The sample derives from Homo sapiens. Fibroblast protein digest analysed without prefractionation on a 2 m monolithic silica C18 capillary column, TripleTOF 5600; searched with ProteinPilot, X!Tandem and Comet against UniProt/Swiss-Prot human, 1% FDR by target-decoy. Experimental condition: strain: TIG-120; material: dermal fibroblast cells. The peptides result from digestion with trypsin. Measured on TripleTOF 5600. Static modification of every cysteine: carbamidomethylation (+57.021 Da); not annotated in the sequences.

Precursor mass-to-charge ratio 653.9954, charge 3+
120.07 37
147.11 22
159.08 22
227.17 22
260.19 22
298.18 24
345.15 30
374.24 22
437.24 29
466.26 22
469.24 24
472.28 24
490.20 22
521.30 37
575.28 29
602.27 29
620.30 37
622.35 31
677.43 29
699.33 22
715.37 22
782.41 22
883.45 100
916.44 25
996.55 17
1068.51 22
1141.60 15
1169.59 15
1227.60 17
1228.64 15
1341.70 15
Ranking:
* SAAYNLLCALTCTFNLK (prob. 90%)
Mods: only the fixed ones; Formula: C86H138N22O26S2; Calculated monoisotopic mass: 1958.9594 Da; Mass error: +2.5 ppm; Explained intensity: 26%; Precursor neutral mass: 1958.964 Da
What each peak is: 159.08 (b2), 374.24 (y3), 490.20 (b5-17), 521.30 (y4), 620.30 (b6), 622.35 (y5), 715.37 (b7-18), 1227.60 (y10)